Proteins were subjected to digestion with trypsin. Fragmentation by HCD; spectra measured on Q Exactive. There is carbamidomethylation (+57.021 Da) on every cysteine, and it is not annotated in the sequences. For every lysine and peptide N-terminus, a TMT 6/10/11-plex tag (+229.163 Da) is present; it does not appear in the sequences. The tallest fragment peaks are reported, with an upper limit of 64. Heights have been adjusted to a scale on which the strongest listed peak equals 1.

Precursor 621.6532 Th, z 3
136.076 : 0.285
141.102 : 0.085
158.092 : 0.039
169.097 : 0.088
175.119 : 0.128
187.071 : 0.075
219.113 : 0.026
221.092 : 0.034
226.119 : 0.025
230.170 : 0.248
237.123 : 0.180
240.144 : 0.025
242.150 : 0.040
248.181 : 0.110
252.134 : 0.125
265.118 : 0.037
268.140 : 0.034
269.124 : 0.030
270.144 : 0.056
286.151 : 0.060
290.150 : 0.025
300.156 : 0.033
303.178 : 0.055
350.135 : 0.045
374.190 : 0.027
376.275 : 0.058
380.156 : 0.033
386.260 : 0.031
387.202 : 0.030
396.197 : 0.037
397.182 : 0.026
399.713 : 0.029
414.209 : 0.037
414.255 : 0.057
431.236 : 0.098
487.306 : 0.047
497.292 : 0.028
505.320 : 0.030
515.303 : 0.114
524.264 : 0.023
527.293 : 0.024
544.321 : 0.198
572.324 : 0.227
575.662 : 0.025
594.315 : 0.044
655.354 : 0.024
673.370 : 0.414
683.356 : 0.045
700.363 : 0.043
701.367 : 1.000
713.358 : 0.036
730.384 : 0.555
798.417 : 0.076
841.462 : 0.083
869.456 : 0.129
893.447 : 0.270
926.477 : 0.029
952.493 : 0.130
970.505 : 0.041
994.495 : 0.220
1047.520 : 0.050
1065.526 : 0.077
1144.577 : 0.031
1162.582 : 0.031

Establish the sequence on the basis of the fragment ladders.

Charge 3+ and m/z 621.6532 put the neutral mass of the precursor at 1861.938 Da.

y ladder as read from the C-terminus, with water plus a proton (19.018) as the base:
y1 175.119: +156.101 = R
y2 303.178: +128.059 = Q
y3 431.236: +128.058 = Q
y4 544.321: +113.085 = L/I
y(n) 730.384: +186.063 = a gap, perhaps W, or A + D, or E + G
y(n) 893.447: +163.063 = Y
y(n) 994.495: +101.048 = T
y(n) 1065.526: +71.031 = A
y(n) 1162.582: +97.056 = P
Remainder from the last y ion to MH+: 700.36 = a stretch of undetermined residues

b series, reading in from the N-terminus, initial value a proton (1.007):
b2 414.255: +413.248 = a gap, perhaps P + S, after taking off the terminal +229.16
b3 515.303: +101.048 = T
b4 572.324: +57.021 = G
b5 701.367: +129.043 = E
b6 798.417: +97.050 = P
b7 869.456: +71.039 = A
b8 970.505: +101.049 = T

Partial sequence: {413.248}TGEPATY{186.063}LQQR. Each L may be isoleucine.

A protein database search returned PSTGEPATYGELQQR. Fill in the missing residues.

(+229.16)-PS weighs 413.248, for the gap of 413.248.
GE weighs 186.064, for the gap of 186.063.
Total: 1861.937 Da calculated, 1861.938 Da from the precursor.

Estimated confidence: 99%
Labelled peaks: imm Y (136.076) | int(PA-CO) (141.102) | y1-NH3 (158.092) | int(PA) (169.097) | y1 (175.119) | int(GE) (187.071) | int(YG) (221.092) | cleaved tag (230.170) | int(TY-CO) (237.123) | int(LQ) (242.150) | int(PAT-H2O) (252.134) | int(TY) (265.118) | int(PAT) (270.144) | y2-NH3 (286.151) | int(GEL) (300.156) | y2 (303.178) | int(YGE) (350.135) | a2 (386.260) | y3-NH3 (414.209) | b2 (414.255) | y3 (431.236) | a3 (487.306) | b3-H2O (497.292) | b3 (515.303) | y9-H2O 2+ (524.264) | y4-NH3 (527.293) | y4 (544.321) | b4 (572.324) | y5-H2O (655.354) | a5 (673.370) | b5-H2O (683.356) | b5 (701.367) | y6-NH3 (713.358) | y6 (730.384) | b6 (798.417) | a7 (841.462) | b7 (869.456) | y7 (893.447) | b8-H2O (952.493) | b8 (970.505) | y8 (994.495) | y9-H2O (1047.520) | y9 (1065.526) | y10-H2O (1144.577) | y10 (1162.582)